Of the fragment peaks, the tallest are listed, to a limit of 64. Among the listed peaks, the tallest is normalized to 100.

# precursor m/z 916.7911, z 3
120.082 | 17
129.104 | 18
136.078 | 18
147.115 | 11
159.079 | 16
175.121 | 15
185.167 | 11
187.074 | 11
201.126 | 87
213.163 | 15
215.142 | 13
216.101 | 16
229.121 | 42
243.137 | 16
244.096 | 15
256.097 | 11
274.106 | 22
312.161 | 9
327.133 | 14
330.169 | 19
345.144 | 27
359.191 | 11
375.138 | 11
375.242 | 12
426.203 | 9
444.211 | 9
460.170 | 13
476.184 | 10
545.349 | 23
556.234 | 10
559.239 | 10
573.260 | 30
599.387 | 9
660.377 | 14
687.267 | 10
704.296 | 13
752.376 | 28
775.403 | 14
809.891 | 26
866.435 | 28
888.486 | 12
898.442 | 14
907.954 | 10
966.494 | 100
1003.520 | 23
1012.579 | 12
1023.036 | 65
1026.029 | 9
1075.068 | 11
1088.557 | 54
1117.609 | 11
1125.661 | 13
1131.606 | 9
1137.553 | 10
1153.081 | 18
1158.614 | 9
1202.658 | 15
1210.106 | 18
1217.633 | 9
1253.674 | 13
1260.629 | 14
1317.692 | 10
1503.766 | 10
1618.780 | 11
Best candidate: DLTNEMIVTIDGEDAKDLDDAVTVR
Confidence: 0.99
Modifications: none
Chemical formula: C114H190N30O46S
Precursor mass error: +12.5 ppm
Cleavages seen: 19 of 24
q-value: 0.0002
Organism: Carnobacterium maltaromaticum
Neutral mass: 2747.351 Da
Peak labels:
159.08 int GE-28
175.12 y1
185.17 int IV-28
187.07 int GE
201.13 a2
213.16 int IV
215.14 int LT
216.10 int TN
229.12 b2
244.10 int NE
312.16 b3-18
327.13 int TNE-18
330.17 b3
345.14 int TNE
375.14 int NEM
375.24 y3
426.20 b4-18
444.21 b4
476.18 int TNEM
545.35 y5
556.23 b5-17
573.26 b5
660.38 y6
687.27 b6-17
704.30 b6
752.38 y14^2
775.40 y7
809.89 y15^2
866.44 y16^2
888.49 y8
898.44 b8-18
907.95 y17-18^2
966.49 y18^2
1003.52 y9
1023.04 y19^2
1088.56 y20^2
1131.61 y10
1153.08 y21^2
1202.66 y11
1210.11 y22^2
1260.63 y23^2
1317.69 y12
1503.77 y14
1618.78 y15

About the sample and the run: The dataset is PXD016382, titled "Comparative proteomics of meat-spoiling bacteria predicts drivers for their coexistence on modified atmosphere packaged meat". Digestion: trypsin. Spectra were acquired by HCD fragmentation; the instrument was Q Exactive HF-X.